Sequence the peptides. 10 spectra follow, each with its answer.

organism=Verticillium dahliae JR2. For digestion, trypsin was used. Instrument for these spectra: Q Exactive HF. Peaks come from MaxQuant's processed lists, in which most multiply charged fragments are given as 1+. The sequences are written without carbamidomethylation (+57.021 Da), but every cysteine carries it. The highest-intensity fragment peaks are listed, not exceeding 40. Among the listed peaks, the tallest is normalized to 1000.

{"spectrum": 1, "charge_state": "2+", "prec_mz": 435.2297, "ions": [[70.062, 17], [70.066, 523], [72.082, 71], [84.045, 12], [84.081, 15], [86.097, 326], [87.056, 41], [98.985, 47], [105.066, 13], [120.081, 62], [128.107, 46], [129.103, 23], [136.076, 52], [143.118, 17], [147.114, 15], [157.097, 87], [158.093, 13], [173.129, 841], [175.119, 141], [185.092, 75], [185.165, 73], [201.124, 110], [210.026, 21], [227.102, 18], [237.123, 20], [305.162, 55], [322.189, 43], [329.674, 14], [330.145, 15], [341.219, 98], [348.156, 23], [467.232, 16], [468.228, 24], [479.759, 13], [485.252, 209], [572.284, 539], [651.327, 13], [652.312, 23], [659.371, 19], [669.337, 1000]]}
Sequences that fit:
  SIPSYFR, almost certain, 99%
Mods: none
Molecular formula: C41H60N10O11
Mass error: +0.6 ppm
Species: Verticillium dahliae
Observed mass: 868.445 Da
Annotated peaks:
669.337,y5
173.129,a2
572.284,y4
70.066,P immonium
86.097,L/I immonium
485.252,y3
175.119,y1
201.124,b2
157.097,internal PS-CO
185.092,internal PS
120.081,F immonium
305.162,y2-NH3
136.076,Y immonium
322.189,y2
468.228,y3-NH3
652.312,y5-NH3
348.156,internal PSY
330.145,internal PSY-H2O
651.327,y5-H2O
158.093,y1-NH3

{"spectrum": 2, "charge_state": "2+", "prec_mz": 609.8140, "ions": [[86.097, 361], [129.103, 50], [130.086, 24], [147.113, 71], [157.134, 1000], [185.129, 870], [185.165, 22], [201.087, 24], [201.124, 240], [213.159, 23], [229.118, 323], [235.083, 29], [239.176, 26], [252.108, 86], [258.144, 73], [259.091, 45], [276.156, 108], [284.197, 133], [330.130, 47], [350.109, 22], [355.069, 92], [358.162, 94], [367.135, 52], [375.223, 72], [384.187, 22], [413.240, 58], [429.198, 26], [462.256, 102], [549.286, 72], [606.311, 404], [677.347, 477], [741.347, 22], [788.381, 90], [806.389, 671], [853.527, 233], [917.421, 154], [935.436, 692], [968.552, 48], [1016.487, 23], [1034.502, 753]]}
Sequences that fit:
  AIVEEAGSSVEK, almost certain, 99%
Mods: none
Molecular formula: C51H87N13O21
Mass error: -0.4 ppm
Species: Verticillium dahliae
Observed mass: 1217.613 Da
Annotated peaks:
157.134,a2
185.129,b2
1034.502,y10
935.436,y9
806.389,y8
677.347,y7
606.311,y6
86.097,L/I immonium
229.118,internal VE
201.124,internal VE-CO
917.421,y9-H2O
284.197,b3
276.156,y2
462.256,y4
358.162,internal VEE
788.381,y8-H2O
258.144,y2-H2O
375.223,y3
549.286,y5
147.113,y1
413.240,b4
129.103,y1-H2O
330.130,internal EEA
259.091,internal EE
429.198,internal VEEA
201.087,internal EA
130.086,y1-NH3
213.159,internal IV
1016.487,y10-H2O
185.165,internal IV-CO

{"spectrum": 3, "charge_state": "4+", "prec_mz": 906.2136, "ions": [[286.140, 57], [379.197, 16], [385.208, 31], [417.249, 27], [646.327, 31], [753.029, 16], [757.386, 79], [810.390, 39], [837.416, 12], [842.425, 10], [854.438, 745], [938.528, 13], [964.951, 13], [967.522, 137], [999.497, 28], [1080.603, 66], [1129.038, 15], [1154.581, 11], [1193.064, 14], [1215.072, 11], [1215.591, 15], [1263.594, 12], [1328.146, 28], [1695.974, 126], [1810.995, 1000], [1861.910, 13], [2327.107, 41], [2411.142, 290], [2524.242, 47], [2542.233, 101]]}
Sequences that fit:
  DGIVVGHFISEHVENAGVHSGDATLILPPQDLER, highly likely, 90%
Mods: none
Molecular formula: C159H249N45O52
Mass error: +0.8 ppm
Species: Verticillium dahliae
Observed mass: 3620.825 Da
Annotated peaks:
854.438,y7
2411.142,b24-H2O
967.522,y8
2542.233,b25
757.386,y6
1080.603,y9
286.140,b3
2524.242,b25-H2O
810.390,b24(3+)
646.327,b12(2+)
385.208,b4
999.497,b19(2+)
417.249,y3
379.197,y6(2+)
753.029,b22(3+)
1129.038,b22(2+)
837.416,y7-NH3
1154.581,b11
1215.072,b24(2+)

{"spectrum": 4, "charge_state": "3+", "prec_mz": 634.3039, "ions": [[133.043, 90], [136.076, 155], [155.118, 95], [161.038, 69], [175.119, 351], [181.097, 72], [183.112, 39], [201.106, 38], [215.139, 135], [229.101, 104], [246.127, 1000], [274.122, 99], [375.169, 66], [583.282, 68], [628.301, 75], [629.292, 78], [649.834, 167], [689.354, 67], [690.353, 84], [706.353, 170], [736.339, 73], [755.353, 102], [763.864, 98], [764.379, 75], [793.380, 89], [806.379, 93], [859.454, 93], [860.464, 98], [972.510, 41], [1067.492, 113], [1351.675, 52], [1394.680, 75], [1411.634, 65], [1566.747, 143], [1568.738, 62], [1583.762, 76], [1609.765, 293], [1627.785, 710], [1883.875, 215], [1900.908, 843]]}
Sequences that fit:
  CLTDASRPYFEETRR, highly likely, 90%
Mods: only the fixed ones
Molecular formula: C80H125N25O27S
Mass error: +0.1 ppm
Species: Verticillium dahliae
Observed mass: 1899.890 Da
Annotated peaks:
246.127,a2
1900.908,p
1627.785,y13
175.119,y1
1609.765,y13-H2O
706.353,y11(2+)
136.076,Y immonium
215.139,internal LT
755.353,y12-NH3(2+)
274.122,b2
763.864,y12(2+)
133.043,a1
690.353,y5
628.301,p-H2O(3+)
1394.680,y11-NH3
375.169,b3

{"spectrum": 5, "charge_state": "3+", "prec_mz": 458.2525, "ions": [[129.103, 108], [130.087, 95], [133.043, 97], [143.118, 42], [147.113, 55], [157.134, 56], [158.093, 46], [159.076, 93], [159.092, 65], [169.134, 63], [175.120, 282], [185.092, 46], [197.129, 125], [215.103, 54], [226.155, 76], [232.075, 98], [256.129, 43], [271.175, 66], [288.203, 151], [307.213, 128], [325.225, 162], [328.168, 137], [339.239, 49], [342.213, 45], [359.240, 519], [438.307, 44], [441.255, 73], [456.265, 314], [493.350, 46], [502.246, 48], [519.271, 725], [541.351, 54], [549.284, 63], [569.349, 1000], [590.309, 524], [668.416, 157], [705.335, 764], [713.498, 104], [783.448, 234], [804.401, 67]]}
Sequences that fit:
  KPVMLVDACAIR, almost certain, 99%
Mods: only the fixed ones
Molecular formula: C59H105N17O16S2
Mass error: -0.7 ppm
Species: Verticillium dahliae
Observed mass: 1371.736 Da
Annotated peaks:
569.349,b5
705.335,y6
519.271,y4
590.309,y5
359.240,y3
456.265,b4
175.120,y1
783.448,b7
325.225,b3
668.416,b6
288.203,y2
328.168,internal PVM
307.213,b3-H2O
197.129,internal PV
232.075,internal AC
133.043,C(cam) immonium
226.155,b2
441.255,internal PVML
804.401,y7
271.175,y2-NH3
169.134,internal PV-CO
541.351,a5
215.103,internal VD
502.246,y4-NH3
158.093,y1-NH3
342.213,y3-NH3

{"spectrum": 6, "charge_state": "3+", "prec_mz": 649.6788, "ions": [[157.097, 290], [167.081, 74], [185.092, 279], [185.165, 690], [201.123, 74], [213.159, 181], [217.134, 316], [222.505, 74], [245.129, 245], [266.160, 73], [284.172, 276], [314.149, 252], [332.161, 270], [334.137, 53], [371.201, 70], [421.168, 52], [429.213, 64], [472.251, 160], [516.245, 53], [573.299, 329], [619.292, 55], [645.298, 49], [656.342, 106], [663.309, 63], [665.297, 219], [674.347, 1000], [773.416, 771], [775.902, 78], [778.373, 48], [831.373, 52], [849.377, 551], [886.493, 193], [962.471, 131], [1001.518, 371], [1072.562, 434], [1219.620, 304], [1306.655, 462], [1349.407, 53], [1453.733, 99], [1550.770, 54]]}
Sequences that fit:
  VLPSPFSFADIVTTTSHK, almost certain, 99%
Mods: none
Molecular formula: C90H139N21O27
Mass error: -0.2 ppm
Observed mass: 1946.015 Da
Annotated peaks:
674.347,y6
773.416,y7
185.165,a2
1306.655,y12
1072.562,y10
1001.518,y9
573.299,y5
217.134,internal PF-CO
1219.620,y11
157.097,internal PS-CO
185.092,internal PS
284.172,y2
332.161,internal SPF
314.149,internal SPF-H2O
245.129,internal PF
886.493,y8
213.159,b2
472.251,y4
656.342,y6-H2O
1453.733,y13
775.902,y14(2+)
201.123,internal VT
167.081,internal PS-H2O
266.160,y2-H2O
371.201,y3
429.213,internal PSPF
663.309,internal PSPFSF
1550.770,y14
516.245,internal PSPFS
334.137,internal FAD
421.168,internal SFAD

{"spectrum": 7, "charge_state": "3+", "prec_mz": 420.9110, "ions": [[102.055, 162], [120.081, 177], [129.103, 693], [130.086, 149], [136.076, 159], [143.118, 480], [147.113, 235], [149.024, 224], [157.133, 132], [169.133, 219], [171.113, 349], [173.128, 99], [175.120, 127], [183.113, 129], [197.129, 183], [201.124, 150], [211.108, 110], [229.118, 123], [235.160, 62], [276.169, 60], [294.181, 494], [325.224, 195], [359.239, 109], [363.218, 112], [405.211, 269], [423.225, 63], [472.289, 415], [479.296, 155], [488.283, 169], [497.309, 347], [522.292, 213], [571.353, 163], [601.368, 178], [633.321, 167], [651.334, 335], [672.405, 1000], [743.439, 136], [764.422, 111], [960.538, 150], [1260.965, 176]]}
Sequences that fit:
  ATKPVIEVEFK, almost certain, 99%
Mods: none
Molecular formula: C59H97N13O17
Mass error: -1.1 ppm
Species: Verticillium dahliae
Observed mass: 1259.711 Da
Annotated peaks:
129.103,y1-H2O
294.181,y2
497.309,b5
651.334,y5
405.211,y3-H2O
147.113,y1
522.292,y4
325.224,internal KPV
120.081,F immonium
633.321,y5-H2O
102.055,E immonium
479.296,b5-H2O
960.538,y8
130.086,y1-NH3
764.422,y6
423.225,y3
276.169,y2-H2O

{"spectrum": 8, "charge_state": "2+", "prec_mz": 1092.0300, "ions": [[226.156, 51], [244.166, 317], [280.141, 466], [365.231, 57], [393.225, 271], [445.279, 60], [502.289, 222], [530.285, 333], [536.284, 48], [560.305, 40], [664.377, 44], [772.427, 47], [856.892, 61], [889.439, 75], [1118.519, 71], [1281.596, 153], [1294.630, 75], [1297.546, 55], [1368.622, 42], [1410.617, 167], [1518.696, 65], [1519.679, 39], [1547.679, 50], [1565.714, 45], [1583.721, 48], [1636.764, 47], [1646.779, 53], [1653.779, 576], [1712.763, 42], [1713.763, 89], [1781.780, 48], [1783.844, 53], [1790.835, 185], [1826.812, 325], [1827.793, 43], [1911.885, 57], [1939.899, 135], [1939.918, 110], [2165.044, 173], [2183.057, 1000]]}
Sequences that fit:
  AAHIHPFDTQYSSQENIPK, almost certain, 99%
Mods: none
Molecular formula: C97H143N27O31
Mass error: +0.5 ppm
Observed mass: 2182.045 Da
Annotated peaks:
2183.057,p
1653.779,y14
280.141,b3
530.285,b5
1826.812,b16
244.166,y2
393.225,b4
502.289,a5
1790.835,y15
1281.596,b11
1939.899,b17
889.439,b8
1294.630,y11
856.892,b15(2+)
365.231,a4
226.156,y2-H2O
1583.721,b14
1636.764,y14-NH3
1565.714,b14-H2O
1712.763,b15

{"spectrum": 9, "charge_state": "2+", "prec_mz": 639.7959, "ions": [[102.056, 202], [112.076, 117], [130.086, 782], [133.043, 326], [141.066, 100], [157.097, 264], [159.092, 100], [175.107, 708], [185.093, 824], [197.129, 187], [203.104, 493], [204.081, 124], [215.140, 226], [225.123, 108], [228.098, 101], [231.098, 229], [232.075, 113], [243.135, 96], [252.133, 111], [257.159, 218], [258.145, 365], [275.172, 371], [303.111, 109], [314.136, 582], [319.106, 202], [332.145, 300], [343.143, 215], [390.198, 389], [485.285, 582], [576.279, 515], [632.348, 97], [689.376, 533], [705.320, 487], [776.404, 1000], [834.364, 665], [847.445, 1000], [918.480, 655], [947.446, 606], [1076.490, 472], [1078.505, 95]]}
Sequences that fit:
  TTEIEEWDQK, almost certain, 99%
Mods: none
Molecular formula: C55H83N13O22
Mass error: -0.2 ppm
Species: Verticillium dahliae
Observed mass: 1277.577 Da
Annotated peaks:
185.093,b2-H2O
130.086,y1-NH3
175.107,a2
834.364,y6
947.446,y7
314.136,b3-H2O
576.279,y4
203.104,b2
705.320,y5
1076.490,y8
390.198,y3
275.172,y2
258.145,y2-NH3
332.145,b3
231.098,internal TE
215.140,internal EI-CO
257.159,y2-H2O
102.056,E immonium
225.123,internal EI-H2O
159.092,W immonium
243.135,internal EI

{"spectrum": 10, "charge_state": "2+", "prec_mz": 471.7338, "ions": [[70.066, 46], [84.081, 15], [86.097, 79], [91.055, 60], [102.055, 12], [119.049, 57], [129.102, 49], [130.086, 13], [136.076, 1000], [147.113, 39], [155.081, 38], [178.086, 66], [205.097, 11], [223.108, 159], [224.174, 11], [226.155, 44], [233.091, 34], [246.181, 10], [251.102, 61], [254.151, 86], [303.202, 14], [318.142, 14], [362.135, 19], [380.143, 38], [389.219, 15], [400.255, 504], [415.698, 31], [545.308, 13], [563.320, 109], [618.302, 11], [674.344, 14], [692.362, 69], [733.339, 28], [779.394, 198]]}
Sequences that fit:
  YSEYPGVK, almost certain, 99%
Mods: none
Molecular formula: C44H63N9O14
Mass error: +3.8 ppm
Species: Verticillium dahliae
Observed mass: 941.453 Da
Annotated peaks:
136.076,Y immonium
400.255,y4
779.394,y7
223.108,a2
563.320,y5
254.151,internal PGV
692.362,y6
251.102,b2
129.102,y1-H2O
70.066,P immonium
147.113,y1
380.143,b3
155.081,internal PG
233.091,b2-H2O
362.135,b3-H2O
84.081,K-NH3 immonium
318.142,internal YPG
303.202,y3
674.344,y6-H2O
130.086,y1-NH3
102.055,E immonium
246.181,y2